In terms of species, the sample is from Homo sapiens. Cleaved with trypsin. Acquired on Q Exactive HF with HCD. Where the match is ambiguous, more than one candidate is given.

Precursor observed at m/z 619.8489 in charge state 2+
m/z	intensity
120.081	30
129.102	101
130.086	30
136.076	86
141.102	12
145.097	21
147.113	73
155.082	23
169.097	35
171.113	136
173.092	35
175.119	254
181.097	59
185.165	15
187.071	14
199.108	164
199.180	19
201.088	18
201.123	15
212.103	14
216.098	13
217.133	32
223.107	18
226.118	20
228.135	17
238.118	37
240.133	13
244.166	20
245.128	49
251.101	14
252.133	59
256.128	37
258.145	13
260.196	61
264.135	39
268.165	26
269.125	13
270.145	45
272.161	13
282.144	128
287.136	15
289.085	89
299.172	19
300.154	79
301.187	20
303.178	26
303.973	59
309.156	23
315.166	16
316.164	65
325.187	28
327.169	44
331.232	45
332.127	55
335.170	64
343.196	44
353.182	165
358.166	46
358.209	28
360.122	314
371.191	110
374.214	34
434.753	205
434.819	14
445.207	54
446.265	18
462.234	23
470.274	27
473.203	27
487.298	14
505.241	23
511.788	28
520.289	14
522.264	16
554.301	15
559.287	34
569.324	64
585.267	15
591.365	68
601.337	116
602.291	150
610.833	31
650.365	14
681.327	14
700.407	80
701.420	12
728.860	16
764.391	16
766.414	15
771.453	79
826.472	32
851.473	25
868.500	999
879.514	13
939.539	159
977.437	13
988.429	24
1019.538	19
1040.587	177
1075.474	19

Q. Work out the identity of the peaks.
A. 175.119 [y1], 303.178 [y3], 374.214 [y4], 487.298 [y5], 601.337 [y6], 700.407 [y7], 771.453 [y8], 868.500 [y9], 434.753 [y9²⁺], 939.539 [y10], 470.274 [y10²⁺], 1040.587 [y11], 569.324 [y12²⁺], 199.108 [b2], 300.154 [b3], 371.191 [b4], 851.473 [y9-NH3], 511.788 [y11-H2O²⁺], 181.097 [b2-H2O], 282.144 [b3-H2O], 353.182 [b4-H2O], 171.113 [a2], 272.161 [a3], 343.196 [a4], 610.833 [prec-H2O²⁺], 141.102 [internal AP-CO], 145.097 [internal TA-CO], 155.082 [internal TA-H2O], 169.097 [internal AP], 173.092 [internal TA], 228.135 [internal NL], 240.133 [internal APA], 252.133 [internal PTA-H2O], 268.165 [internal PAV], 270.145 [internal PTA], 299.172 [internal NLA]

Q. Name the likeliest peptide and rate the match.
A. TPTAPAVNLAGAR
Reliability: confident, 99%

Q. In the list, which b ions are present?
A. b2, b3 and b4.

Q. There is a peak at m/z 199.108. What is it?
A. Ion b2 is the peak at m/z 199.108: the first 2 residues (TP), charge 1+.

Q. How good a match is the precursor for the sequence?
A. +4.3 ppm, based on a calculated m/z of 619.8462.